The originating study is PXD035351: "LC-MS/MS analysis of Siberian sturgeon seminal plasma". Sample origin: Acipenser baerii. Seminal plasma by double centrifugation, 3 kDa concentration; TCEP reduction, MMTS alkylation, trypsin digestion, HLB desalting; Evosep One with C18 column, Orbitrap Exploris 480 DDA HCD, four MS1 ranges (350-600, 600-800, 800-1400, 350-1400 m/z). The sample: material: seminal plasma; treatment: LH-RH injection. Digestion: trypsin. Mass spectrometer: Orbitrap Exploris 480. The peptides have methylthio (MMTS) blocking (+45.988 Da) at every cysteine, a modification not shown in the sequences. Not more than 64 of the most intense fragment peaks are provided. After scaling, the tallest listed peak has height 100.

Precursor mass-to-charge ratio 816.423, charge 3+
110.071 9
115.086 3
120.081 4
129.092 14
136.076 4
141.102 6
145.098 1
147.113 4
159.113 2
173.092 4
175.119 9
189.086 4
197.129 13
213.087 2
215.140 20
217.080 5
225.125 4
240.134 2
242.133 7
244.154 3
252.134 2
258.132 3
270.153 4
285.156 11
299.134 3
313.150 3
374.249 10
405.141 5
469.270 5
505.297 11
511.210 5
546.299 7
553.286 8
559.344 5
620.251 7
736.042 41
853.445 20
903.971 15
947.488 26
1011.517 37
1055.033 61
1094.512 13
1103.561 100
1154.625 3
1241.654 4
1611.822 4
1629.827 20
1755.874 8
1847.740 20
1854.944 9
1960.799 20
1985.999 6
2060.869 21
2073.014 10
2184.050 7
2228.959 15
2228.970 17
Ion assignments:
175.119: y1
374.249: y3
546.299: y5
853.445: y15^2
903.971: y16^2
947.488: y17^2
1011.517: y19^2
1055.033: y20^2
1103.561: y21^2
736.042: y21^3
1154.625: y10-H2O
115.086: a2
189.086: internal ST
197.129: internal VP
313.150: internal PSGA
136.076: Imm-Y
Ranked matches:
  AAVPSGASTGIYEALELRDGDKAR | fairly high
Calculated mass: 2446.2452 Da
Explained intensity: 52%
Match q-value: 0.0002
Measured neutral mass: 2446.247 Da
Order taken from the database: A1-V3, G6-A7, G10-D19, G20-D21, K22-A23